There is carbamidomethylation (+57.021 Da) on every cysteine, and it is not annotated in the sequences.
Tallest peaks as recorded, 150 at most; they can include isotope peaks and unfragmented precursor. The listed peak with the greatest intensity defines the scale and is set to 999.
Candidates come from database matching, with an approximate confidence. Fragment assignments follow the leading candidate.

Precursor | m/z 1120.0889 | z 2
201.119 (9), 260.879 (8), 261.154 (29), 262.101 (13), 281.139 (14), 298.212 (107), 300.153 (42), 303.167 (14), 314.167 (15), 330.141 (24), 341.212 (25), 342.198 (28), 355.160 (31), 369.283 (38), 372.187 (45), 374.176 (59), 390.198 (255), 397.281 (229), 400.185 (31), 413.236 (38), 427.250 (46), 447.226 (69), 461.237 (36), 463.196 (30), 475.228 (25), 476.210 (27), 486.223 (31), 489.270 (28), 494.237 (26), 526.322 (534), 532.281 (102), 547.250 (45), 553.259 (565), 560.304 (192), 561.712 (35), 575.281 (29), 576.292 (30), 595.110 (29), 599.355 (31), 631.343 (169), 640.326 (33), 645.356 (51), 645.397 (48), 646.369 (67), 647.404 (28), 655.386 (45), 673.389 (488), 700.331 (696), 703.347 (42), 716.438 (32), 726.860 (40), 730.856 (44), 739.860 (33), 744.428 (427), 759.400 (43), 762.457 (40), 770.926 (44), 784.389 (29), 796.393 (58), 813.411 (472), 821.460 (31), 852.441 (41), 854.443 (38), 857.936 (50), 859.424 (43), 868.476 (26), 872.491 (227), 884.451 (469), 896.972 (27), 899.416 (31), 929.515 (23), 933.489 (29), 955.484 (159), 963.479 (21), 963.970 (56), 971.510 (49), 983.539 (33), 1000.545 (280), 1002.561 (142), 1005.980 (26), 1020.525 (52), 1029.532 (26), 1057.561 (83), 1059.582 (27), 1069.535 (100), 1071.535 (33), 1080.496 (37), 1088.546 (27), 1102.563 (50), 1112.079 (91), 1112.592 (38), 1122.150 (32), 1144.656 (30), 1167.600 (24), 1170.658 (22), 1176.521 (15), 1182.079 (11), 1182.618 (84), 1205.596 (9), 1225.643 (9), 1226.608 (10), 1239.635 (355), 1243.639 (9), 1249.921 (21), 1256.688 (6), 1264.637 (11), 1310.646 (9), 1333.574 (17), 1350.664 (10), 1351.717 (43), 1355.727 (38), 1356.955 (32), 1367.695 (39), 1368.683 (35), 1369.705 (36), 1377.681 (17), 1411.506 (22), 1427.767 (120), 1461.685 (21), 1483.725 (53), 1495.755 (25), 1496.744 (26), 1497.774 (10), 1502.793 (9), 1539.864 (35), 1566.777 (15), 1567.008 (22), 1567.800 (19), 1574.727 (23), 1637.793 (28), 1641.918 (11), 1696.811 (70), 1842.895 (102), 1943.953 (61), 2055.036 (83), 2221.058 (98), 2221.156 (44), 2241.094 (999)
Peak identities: 700.331 = y_5, 553.259 = y_4, 526.322 = b_5, 673.389 = b_6, 813.411 = y_6, 884.451 = y_7, 744.428 = b_7, 1239.635 = y_11, 1000.545 = b_9, 390.198 = y_3, 397.281 = b_4, 872.491 = b_8, 955.484 = y_8, 298.212 = b_3, 1842.895 = y_16, 1069.535 = y_9, 1182.618 = y_10, 1057.561 = b_10, 2055.036 = y_18, 1696.811 = y_15-NH3, 447.226 = internal-VEFA, 796.393 = y_6-NH3, 645.397 = a_6, 655.386 = b_6-H2O, 372.187 = y_3-H2O, 1367.695 = y_12, 1355.727 = b_13, 369.283 = a_4, 1539.864 = b_15, 739.860 = y_13-NH3(2+), 716.438 = a_7, 261.154 = y_2, 489.270 = internal-IVEF, 476.210 = internal-EFAQ, 475.228 = internal-FAQQ, 1495.755 = y_13, 1170.658 = b_11, 1566.777 = y_14, 1350.664 = y_12-NH3
Ranking:
1. AIIVEFAQQGLNAALFYENK: very strong
Modified residues: none
Mass error: -2.3 ppm
Cleavages seen: 17 of 19
Organism: Mus musculus
Precursor neutral mass: 2238.163 Da
Residues whose order the peaks leave open: A1-I2, N19-K20

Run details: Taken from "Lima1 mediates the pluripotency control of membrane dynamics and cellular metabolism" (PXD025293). This sample is of Mus musculus origin. Sample conditions: treatment: proximity-dependent biotinylation of Lima1 interactors; extract: anti-biotin antibody enrichment of biotinylated peptides. For digestion, trypsin was used. The experiment used timsTOF Pro as its mass spectrometer. Processing: isotope clusters collapsed and converted to charge 1; other peaks left as measured.